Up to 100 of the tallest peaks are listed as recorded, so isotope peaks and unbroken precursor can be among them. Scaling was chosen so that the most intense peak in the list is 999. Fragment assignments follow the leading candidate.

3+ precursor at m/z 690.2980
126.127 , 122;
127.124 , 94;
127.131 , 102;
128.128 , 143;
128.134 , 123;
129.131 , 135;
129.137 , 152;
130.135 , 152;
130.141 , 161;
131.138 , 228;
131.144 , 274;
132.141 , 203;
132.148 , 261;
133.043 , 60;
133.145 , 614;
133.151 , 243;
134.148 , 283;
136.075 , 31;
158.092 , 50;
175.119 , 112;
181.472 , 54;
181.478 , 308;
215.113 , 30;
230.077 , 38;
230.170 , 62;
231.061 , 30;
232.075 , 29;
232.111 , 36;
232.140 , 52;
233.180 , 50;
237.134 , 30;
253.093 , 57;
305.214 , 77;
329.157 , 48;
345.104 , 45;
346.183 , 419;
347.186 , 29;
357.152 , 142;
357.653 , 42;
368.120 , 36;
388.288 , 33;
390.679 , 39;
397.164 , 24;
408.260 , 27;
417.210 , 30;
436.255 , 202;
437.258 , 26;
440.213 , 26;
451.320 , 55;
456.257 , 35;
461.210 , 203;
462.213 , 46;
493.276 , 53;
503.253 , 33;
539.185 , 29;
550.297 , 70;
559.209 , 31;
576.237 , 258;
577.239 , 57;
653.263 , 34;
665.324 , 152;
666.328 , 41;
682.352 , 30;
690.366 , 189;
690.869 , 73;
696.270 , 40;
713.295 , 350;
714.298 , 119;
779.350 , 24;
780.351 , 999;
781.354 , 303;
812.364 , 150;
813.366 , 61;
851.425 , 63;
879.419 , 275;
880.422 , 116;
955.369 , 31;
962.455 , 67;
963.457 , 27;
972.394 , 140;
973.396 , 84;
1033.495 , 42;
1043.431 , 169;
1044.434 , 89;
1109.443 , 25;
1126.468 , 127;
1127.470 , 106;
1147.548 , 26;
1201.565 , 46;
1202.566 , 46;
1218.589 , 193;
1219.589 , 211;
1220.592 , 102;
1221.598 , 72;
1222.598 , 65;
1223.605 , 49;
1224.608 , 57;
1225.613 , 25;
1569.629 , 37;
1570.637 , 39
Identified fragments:
y1 +R 175.119
y2 +G 232.140
y3 +N 346.183
y4 +D 461.210
y5 +D 576.237
y6 +H 713.295
y6²⁺ 357.152
y7 +V 812.364
y8 +C[+57.0215] 972.394
y9 +A 1043.431
b1 +[+304.2071]-M 436.255
b2 +G 493.276
b3 +G 550.297
b4 +D 665.324
b5 +D 780.351
b6 +V 879.419
y1-NH3 158.092
y2-NH3 215.113
y3-NH3 329.157
y5-NH3 559.209
y6-NH3 696.270
y8-NH3 955.369
y10-CH4SO 1126.468
y15-CH4SO 1569.629
b7-CH4SO 962.455
b8-CH4SO 1033.495
a1 408.260
a6 851.425
int. DN 230.077
int. DD 231.061
int. AC[+57.0215] 232.075
int. VH 237.134
int. HD 253.093
int. DDN 345.104
int. HDD 368.120
int. C[+57.0215]VH 397.164
imm(C(cam)) 133.043
tag ion 305.214
reporter 126.127
reporter 127.124
reporter 127.131
reporter 128.128
reporter 128.134
reporter 129.131
reporter 129.137
reporter 130.135
reporter 130.141
reporter 131.138
reporter 131.144
reporter 132.141
reporter 132.148
reporter 133.145
reporter 133.151
reporter 134.148
y3 M+1 347.186
y6²⁺ M+1 357.653
b1 M+1 437.258
y4 M+1 462.213
y5 M+1 577.239
b4 M+1 666.328
y6 M+1 714.298
b5 M+1 781.354
y7 M+1 813.366
b6 M+1 880.422
b7-CH4SO M+1 963.457
y8 M+1 973.396
y9 M+1 1044.434
y10-CH4SO M+1 1127.470
y15-CH4SO M+1 1570.637
Candidate sequences: {"[+304.2071]-MGGDDVM[+15.9949]AC[+57.0215]VHDDNGR": "firm"}
Molecular formula: C74[13C]7H130N24[15N]2O31S3
Precursor error: -0.5 ppm
Bond coverage: 15 of 15
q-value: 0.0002

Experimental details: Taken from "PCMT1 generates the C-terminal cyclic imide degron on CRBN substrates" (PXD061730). Species listed for the study: Homo sapiens and Mus musculus. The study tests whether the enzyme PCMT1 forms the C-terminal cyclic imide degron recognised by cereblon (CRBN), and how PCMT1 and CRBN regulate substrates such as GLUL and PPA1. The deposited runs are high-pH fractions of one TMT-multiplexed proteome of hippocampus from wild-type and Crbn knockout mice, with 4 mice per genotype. Recorded for this sample: run type: fraction series; material: hippocampus; tmt channels: wild type and Crbn knockout mice (4 each); fraction: 10. Digestion: trypsin. Mass spectrometer: Orbitrap Eclipse. Fragmentation method: HCD.